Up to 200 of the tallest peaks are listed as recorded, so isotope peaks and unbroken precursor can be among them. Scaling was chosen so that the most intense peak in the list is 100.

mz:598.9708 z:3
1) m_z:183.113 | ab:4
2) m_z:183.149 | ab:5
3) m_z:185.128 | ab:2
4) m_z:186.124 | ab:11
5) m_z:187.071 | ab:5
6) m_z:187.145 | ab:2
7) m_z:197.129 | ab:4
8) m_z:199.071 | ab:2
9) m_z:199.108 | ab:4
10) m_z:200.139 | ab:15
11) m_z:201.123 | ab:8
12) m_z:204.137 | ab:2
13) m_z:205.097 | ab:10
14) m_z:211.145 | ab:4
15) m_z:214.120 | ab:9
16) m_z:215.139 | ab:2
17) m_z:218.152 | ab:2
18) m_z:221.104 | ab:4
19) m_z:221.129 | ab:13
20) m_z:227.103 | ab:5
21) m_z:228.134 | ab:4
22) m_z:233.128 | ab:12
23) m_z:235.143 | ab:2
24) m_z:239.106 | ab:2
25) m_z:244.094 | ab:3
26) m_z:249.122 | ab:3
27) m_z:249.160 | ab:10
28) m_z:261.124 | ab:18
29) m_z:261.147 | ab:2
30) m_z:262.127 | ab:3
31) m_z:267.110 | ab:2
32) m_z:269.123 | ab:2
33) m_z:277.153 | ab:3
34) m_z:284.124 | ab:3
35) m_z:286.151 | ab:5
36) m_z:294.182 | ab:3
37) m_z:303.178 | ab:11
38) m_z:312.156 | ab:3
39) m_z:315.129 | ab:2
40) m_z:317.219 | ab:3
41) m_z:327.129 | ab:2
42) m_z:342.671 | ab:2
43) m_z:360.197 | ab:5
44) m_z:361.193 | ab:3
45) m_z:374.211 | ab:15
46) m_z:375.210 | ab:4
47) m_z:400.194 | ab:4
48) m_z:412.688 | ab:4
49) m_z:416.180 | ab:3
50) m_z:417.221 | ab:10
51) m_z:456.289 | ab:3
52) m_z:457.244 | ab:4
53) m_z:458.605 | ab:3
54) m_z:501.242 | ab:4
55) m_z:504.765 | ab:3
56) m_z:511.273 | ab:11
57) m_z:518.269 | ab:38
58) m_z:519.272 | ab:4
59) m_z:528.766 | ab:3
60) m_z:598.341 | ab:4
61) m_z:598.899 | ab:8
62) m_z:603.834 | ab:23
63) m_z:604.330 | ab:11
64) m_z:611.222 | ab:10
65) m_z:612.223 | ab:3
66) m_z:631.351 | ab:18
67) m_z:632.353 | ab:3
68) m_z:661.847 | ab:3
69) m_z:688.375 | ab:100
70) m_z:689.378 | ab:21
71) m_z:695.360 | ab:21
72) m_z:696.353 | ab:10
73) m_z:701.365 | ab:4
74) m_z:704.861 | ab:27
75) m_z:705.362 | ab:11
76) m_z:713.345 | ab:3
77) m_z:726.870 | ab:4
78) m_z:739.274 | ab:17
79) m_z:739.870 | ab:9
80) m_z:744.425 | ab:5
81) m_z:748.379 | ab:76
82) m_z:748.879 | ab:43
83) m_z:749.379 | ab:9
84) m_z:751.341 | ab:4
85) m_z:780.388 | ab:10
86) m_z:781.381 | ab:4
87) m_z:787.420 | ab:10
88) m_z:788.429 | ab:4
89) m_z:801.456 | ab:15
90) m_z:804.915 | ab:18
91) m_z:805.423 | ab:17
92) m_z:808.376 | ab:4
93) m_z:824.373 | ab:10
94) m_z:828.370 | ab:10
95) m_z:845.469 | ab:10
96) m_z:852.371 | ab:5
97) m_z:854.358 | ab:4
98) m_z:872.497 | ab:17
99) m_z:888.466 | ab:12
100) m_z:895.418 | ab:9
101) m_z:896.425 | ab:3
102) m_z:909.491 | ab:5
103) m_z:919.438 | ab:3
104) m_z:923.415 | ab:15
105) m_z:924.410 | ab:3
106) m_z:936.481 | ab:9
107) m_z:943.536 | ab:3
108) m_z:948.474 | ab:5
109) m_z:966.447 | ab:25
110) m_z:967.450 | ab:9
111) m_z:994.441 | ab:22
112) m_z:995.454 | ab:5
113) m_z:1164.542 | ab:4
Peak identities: 183.113 = internal-IS-H2O | 185.128 = internal-IA | 187.071 = b2 | 187.145 = internal-IT-CO | 197.129 = internal-IT-H2O | 201.123 = internal-IS | 215.139 = internal-IT | 286.151 = y2-NH3 | 303.178 = y2 | 400.194 = y3-NH3 | 417.221 = y3 | 457.244 = internal-ITNQ | 501.242 = y4-NH3 | 518.269 = y4 | 519.272 = y4 iso1 | 611.222 = b6 | 612.223 = b6 iso1 | 631.351 = y5 | 632.353 = y5 iso1 | 688.375 = y6 | 689.378 = y6 iso1 | 696.353 = y13-NH3++ | 704.861 = y13++ | 705.362 = y13++ iso1 | 739.274 = b7 | 739.870 = y14-NH3++ | 748.379 = y14++ | 748.879 = y14++ iso1 | 749.379 = y14++ iso2 | 801.456 = y7 | 804.915 = y15++ | 805.423 = y15++ iso1 | 824.373 = a8 | 852.371 = b8 | 872.497 = y8 | 895.418 = a9 | 896.425 = a9 iso1 | 923.415 = b9 | 943.536 = y9 | 966.447 = a10 | 967.450 = a10 iso1 | 994.441 = b10 | 1164.542 = b12
Match: ADISSDQIAAIGITNQR and a sodium ion in place of a proton (+21.982 Da), position not fixed by the fragments
Estimated probability: 90%
Lower-ranked matches: none
Observed mass: 1793.891 Da

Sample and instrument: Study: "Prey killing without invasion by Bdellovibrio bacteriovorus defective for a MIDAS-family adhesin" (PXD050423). The digesting enzyme was trypsin. The spectra come from Q Exactive, and fragmentation was by HCD.